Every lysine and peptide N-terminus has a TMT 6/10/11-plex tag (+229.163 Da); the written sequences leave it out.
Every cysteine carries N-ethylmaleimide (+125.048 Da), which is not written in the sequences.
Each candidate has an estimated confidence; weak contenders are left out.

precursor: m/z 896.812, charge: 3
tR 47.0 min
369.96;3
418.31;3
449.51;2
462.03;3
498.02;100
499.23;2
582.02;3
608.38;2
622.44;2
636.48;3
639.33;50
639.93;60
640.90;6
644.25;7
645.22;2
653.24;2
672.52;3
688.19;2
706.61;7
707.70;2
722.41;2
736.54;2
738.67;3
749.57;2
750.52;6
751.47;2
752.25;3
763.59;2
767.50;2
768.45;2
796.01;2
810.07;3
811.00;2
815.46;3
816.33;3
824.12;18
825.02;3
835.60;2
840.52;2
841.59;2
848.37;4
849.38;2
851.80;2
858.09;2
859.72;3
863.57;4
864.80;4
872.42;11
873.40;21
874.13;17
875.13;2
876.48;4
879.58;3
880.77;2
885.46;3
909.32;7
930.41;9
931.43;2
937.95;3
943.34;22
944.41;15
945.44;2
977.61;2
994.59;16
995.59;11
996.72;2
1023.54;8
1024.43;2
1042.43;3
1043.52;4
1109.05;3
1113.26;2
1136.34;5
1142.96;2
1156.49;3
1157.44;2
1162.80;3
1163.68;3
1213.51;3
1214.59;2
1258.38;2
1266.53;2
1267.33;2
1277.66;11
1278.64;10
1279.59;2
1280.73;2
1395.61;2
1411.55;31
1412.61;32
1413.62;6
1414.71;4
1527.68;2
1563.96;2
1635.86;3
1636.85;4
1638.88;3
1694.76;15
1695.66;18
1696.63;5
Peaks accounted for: 418.31 [y3]; 498.02 [b7^2+]; 639.33 [b10^2+]; 644.25 [y5]; 645.22 [y5 iso1]; 824.12 [b14^2+]; 872.42 [y8]; 873.40 [b15^2+]; 879.58 [b6]; 880.77 [b6 iso1]; 943.34 [y9]; 944.41 [y9 iso1]; 994.59 [b7]; 995.59 [b7 iso1]; 1023.54 [b19^2+]; 1042.43 [y10]; 1156.49 [y11]; 1157.44 [y11 iso1]; 1162.80 [b9]; 1213.51 [y12]; 1214.59 [y12 iso1]; 1277.66 [b10]; 1278.64 [b10 iso1]; 1411.55 [y14]; 1412.61 [y14 iso1]; 1694.76 [y17]; 1695.66 [y17 iso1]
Best candidate: ARPVILDPADPTGNVAGGNPEGWR
Reliability: very strong, 99%
Chemical formula: C115[13C]4H187N34[15N]O36
Monoisotopic mass: 2687.3983 Da
Intensity explained: 60%
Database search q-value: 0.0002
Measured neutral mass: 2687.414 Da
Order taken from the database: A1-L6, P8-A9, P11-T12, G17-N19, P20-E21, G22-R24

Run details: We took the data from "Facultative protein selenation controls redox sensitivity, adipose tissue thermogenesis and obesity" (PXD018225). The sample derives from Mus musculus. Digestion: trypsin. Acquisition details: instrument LTQ Orbitrap Velos, fragmentation CID. Expect fragment mass errors of up to 0.5 m/z.